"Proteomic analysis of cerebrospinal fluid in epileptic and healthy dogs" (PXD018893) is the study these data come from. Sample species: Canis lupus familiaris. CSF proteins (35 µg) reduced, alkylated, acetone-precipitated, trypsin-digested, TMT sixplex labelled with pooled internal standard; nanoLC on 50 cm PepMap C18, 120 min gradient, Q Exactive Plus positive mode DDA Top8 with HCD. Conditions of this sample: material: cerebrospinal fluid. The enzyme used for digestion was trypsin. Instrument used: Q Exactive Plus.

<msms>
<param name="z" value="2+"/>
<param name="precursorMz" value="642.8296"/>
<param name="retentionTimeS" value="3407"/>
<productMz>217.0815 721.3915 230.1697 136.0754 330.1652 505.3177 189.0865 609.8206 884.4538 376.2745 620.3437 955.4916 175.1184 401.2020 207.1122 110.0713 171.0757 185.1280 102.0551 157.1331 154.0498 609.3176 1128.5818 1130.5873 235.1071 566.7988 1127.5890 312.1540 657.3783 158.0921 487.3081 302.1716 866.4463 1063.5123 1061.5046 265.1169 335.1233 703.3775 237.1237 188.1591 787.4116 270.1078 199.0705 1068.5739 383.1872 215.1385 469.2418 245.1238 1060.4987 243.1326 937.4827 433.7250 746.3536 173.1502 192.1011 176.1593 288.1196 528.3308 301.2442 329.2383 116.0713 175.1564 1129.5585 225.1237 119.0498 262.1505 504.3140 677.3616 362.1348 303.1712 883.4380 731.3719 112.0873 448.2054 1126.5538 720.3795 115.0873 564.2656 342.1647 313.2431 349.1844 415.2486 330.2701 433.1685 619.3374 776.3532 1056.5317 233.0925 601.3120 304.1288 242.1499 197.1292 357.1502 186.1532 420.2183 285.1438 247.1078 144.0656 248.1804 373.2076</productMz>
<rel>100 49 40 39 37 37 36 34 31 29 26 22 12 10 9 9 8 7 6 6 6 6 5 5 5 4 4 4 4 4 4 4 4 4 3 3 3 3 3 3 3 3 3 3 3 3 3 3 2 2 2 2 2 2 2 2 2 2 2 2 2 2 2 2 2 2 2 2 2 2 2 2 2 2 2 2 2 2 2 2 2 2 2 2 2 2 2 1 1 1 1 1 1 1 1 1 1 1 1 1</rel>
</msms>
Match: SEIAYTDEK(tmt) (almost certain, 99%)
Bond coverage: 7 of 8
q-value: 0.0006
Stretches of unproven order: S1-E2
Annotated peaks: 217.0815 = b2, 721.3915 = y4, 230.1697 = cleaved tag, 136.0754 = immonium Y, 330.1652 = b3, 505.3177 = y2, 189.0865 = a2, 884.4538 = y5, 376.2745 = y1, 620.3437 = y3, 955.4916 = y6, 401.2020 = b4, 207.1122 = internal AY-CO, 185.1280 = internal IA, 102.0551 = immonium E, 157.1331 = internal IA-CO, 235.1071 = internal AY, 312.1540 = b3-H2O, 487.3081 = y2-H2O, 302.1716 = a3, 866.4463 = y5-H2O, 265.1169 = internal YT, 703.3775 = y4-H2O, 237.1237 = internal YT-CO, 199.0705 = b2-H2O, 1068.5739 = y7, 383.1872 = b4-H2O, 215.1385 = internal EI-CO, 469.2418 = y6-H2O²⁺, 243.1326 = internal EI, 937.4827 = y6-H2O, 433.7250 = y5-H2O²⁺, 225.1237 = internal EI-H2O, 564.2656 = b5, 247.1078 = internal YT-H2O, 373.2076 = a4